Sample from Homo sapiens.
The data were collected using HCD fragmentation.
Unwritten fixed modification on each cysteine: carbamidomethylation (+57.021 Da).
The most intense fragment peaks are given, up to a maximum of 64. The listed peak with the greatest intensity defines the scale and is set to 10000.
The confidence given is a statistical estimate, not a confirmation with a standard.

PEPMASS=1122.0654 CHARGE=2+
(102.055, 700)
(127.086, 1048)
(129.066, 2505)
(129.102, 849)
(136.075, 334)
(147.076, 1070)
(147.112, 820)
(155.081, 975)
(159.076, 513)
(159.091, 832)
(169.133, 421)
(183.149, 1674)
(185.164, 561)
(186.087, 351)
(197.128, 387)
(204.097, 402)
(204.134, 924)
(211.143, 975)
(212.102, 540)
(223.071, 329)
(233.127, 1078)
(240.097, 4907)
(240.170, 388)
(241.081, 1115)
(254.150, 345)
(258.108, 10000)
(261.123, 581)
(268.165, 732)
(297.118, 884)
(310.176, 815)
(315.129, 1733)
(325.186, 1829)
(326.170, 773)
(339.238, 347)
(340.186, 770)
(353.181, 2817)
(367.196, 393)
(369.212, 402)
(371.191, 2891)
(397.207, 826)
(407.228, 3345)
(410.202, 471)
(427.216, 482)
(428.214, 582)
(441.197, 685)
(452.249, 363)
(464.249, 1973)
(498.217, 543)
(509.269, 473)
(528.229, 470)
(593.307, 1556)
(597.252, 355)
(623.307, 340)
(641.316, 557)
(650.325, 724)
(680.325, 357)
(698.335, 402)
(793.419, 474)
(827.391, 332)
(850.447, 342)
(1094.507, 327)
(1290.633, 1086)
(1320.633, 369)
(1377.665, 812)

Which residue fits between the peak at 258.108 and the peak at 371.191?
Observed 113.083, residue mass 113.084, matched to leucine or isoleucine (L/I).

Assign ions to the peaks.
| m/z | ion |
|---|---|
| 204.134 | y(2) +KG |
| 367.196 | y(3) +Y |
| 464.249 | y(4) +P |
| 650.325 | y(5) +W |
| 850.447 | y(7) +SL |
| 1094.507 | y(9) +ED |
| 1290.633 | y(11) +PV |
| 1377.665 | y(12) +S |
| 258.108 | b(2) +EQ |
| 371.191 | b(3) +I |
| 680.325 | y(12)-H2O^2 |
| 240.097 | b(2)-H2O |
| 241.081 | b(2)-NH3 |
| 353.181 | b(3)-H2O |
| 452.249 | b(4)-H2O |
| 509.269 | b(5)-H2O |
| 102.055 | a(1) |
| 127.086 | internal GP-CO |
| 155.081 | internal GP |
| 169.133 | internal PV-CO |
| 183.149 | internal PL-CO |
| 197.128 | internal PV |
| 211.143 | internal PL |
| 233.127 | internal PY-CO |
| 254.150 | internal VGP |
| 261.123 | internal PY |
| 268.165 | internal GPL |
| 326.170 | internal PVE |
| 340.186 | internal PLE |
| 397.207 | internal GPLE |
| 427.216 | internal PLES |
| 441.197 | internal PVED |
| 528.229 | internal PVEDS |
| 641.316 | internal PVEDSL |
| 136.075 | Y immonium |
| 159.091 | W immonium |

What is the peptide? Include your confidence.
EQIVGPLESPVEDSLWPYKG (prob. 99%)

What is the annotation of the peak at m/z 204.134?
The ion y(2) gives the peak at m/z 204.134; it corresponds to the last 2 residues (KG), charge 1+.

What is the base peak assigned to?
For m/z 258.108, the assignment is b(2): the first 2 residues (EQ), charge 1+.